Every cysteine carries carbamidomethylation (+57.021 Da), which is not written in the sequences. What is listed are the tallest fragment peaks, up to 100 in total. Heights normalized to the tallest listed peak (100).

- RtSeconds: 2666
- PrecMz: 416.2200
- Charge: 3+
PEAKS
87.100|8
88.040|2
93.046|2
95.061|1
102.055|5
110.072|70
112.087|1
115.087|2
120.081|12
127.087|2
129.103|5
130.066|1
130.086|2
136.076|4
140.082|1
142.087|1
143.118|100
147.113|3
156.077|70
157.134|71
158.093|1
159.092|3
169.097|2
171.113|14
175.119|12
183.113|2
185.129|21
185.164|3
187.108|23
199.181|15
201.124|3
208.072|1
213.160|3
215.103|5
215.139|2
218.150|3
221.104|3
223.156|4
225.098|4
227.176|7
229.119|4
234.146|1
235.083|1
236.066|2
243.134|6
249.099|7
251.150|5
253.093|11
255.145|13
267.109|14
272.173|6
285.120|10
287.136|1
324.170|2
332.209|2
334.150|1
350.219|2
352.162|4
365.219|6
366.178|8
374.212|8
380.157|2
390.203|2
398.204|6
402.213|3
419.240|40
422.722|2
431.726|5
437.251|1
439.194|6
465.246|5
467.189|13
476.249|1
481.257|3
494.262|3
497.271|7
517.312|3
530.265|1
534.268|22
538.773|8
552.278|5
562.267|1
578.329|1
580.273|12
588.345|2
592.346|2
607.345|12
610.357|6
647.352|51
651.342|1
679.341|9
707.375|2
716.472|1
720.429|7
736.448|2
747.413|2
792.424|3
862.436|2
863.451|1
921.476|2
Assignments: a2 = 143.118, immonium H = 110.072, y1 = 156.077, b2 = 171.113, y2-H2O = 267.109, int(DVDH) = 467.189, y2 = 285.120, y9 2+ = 538.773, y6 2+ = 374.212, int(DHL) = 366.178, y4 = 497.271, y5 = 610.357, y3 = 398.204, int(VDHL) = 465.246, y7 2+ = 431.726, immonium E = 102.055, int(VDH) = 352.162, y8 2+ = 481.257, int(HLV) = 350.219, y5-H2O = 592.346, y6 = 747.413, y7 = 862.436, y7-H2O 2+ = 422.722, immonium D = 88.040
Interpretation: GLDVDHLVIEH, 99%
Formula: C55H87N15O18 | Theoretical neutral mass: 1245.6354 Da | Precursor error: +2.3 ppm | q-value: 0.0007 | Neutral mass: 1245.638 Da | Stretches of unproven order: G1-L2

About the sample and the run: The peptides come from proteins digested with trypsin. Precursor fragmentation: HCD.